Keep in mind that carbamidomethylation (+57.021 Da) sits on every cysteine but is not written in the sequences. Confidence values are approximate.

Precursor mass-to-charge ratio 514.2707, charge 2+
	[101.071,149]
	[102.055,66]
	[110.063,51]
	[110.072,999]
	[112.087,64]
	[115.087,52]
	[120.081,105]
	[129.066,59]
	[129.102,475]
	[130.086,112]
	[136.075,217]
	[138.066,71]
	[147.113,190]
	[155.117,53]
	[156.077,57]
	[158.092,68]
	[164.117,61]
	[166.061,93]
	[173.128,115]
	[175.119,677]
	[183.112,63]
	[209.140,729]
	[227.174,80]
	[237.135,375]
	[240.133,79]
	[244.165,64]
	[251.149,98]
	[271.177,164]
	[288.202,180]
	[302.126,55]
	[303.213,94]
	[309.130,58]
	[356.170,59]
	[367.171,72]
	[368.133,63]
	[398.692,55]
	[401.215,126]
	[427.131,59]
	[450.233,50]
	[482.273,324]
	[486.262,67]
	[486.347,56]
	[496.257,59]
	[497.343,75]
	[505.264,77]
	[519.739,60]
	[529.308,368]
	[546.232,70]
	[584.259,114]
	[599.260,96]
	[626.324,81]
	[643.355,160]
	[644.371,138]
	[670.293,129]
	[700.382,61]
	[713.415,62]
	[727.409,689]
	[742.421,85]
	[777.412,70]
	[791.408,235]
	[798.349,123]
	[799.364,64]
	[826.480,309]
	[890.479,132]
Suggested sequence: HVM(ox)QVLER [near certain, 98%]
Formula: C43H74N14O13S; Error: -1.2 ppm; Bond coverage: 4 of 7; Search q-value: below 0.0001; From protein: Required for meiotic nuclear division protein 1 homolog (Rmnd1, Q8CI78); Position in protein: 247-254; Protein's organism: Mus musculus
Annotated peaks: 101.071 = imm Q; 102.055 = imm E; 110.072 = imm H; 112.087 = imm R-NH3; 158.092 = y1-NH3+; 175.119 = y1+; 209.140 = a2+; 237.135 = b2+; 482.273 = precursor-CH4SO++; 505.264 = precursor-H2O++; 644.371 = y5+; 727.409 = y6-CH4SO+; 791.408 = y6+; 826.480 = y7-CH4SO+; 890.479 = y7+

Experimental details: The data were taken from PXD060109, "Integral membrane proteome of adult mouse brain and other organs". Source species: Mus musculus. Sample conditions: genotype: wild type; material: forebrain; extract: integral membrane fraction (carbonate-extracted); time: adult. The enzyme used for digestion was trypsin.